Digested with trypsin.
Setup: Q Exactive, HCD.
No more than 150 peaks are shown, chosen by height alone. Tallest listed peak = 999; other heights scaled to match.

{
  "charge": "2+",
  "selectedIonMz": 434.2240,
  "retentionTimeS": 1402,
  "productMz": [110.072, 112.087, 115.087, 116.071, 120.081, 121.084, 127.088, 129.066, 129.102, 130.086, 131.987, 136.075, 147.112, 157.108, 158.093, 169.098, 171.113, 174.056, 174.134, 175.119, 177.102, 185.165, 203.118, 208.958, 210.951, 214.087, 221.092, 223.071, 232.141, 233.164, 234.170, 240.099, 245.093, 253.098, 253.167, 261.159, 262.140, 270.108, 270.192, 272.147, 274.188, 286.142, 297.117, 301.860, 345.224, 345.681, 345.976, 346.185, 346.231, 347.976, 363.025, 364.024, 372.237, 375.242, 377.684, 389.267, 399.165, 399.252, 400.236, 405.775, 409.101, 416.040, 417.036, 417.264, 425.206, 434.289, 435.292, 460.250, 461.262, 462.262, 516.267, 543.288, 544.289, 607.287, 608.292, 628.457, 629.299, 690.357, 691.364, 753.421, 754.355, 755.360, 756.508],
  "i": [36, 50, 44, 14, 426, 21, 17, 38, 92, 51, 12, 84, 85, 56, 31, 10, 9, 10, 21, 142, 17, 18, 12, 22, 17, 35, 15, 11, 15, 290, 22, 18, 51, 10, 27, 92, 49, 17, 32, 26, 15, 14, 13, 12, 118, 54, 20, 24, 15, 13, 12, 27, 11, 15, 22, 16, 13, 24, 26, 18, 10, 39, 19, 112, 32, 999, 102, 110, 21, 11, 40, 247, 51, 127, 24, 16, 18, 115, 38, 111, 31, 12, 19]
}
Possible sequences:
* LFM[Oxidation]DAVR (prob. 99%)
Molecular formula: C38H62N10O11S | Intensity explained: 44% | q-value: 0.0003 | Neutral mass: 866.433 Da
Matched peaks: 175.119 = y1, 274.188 = y2, 345.224 = y3, 460.250 = y4, 607.287 = y5, 754.355 = y6, 377.684 = y6^2+, 261.159 = b2, 157.108 = y1-H2O, 158.093 = y1-NH3, 543.288 = y5-CH4SO, 690.357 = y6-CH4SO, 345.681 = y6-CH4SO^2+, 233.164 = a2, 286.142 = DAV internal, 112.087 = imm(R-NH3), 120.081 = imm(F), 121.084 = imm(F) 13C, 234.170 = a2 13C, 346.185 = y6-CH4SO^2+ 13C, 544.289 = y5-CH4SO 13C, 608.292 = y5 13C, 691.364 = y6-CH4SO 13C, 755.360 = y6 13C